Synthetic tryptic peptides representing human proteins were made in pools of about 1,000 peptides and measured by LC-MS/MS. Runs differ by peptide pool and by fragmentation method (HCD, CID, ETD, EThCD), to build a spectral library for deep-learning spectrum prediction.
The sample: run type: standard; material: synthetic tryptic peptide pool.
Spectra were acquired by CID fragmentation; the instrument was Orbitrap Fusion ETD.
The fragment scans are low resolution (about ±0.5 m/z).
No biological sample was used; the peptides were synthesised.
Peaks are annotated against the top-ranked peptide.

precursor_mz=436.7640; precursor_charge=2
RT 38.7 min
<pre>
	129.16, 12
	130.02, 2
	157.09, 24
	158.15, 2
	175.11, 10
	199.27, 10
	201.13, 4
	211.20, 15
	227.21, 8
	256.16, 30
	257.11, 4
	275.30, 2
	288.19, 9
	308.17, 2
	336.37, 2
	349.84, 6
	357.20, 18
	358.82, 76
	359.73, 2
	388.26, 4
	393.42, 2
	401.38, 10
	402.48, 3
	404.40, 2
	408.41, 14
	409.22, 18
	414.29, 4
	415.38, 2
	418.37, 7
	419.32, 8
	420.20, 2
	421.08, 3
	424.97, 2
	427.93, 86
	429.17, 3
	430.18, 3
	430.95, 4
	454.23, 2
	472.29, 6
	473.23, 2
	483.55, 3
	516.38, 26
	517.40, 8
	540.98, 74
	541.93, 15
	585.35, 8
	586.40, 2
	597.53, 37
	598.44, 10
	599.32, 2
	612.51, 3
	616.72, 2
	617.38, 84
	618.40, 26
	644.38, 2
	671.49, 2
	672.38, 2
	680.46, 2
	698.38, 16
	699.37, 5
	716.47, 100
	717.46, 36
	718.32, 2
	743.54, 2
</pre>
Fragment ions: y6 at 716.47; precursor-H2O^2 at 427.93; y5 at 617.38; y6^2 at 358.82; y6+i at 717.46; b3 at 256.16; y5+i at 618.40; y4 at 516.38; b2 at 157.09; b4 at 357.20; b7 at 698.38; y7^2 at 408.41; a2 at 129.16; y1 at 175.11; y3 at 401.38; y2 at 288.19; y4+i at 517.40; b6 at 585.35; b5 at 472.29; y3+i at 402.48; b5+i at 473.23; b5-H2O at 454.23; b6+i at 586.40
First choice: GVVTDLLR, 0.99
Modified residues: none
Molecular formula: C38H69N11O12
Error: +0.8 ppm
Intensity explained: 68%
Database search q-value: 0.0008
Observed mass: 871.513 Da
Order not fixed by the main ion series: none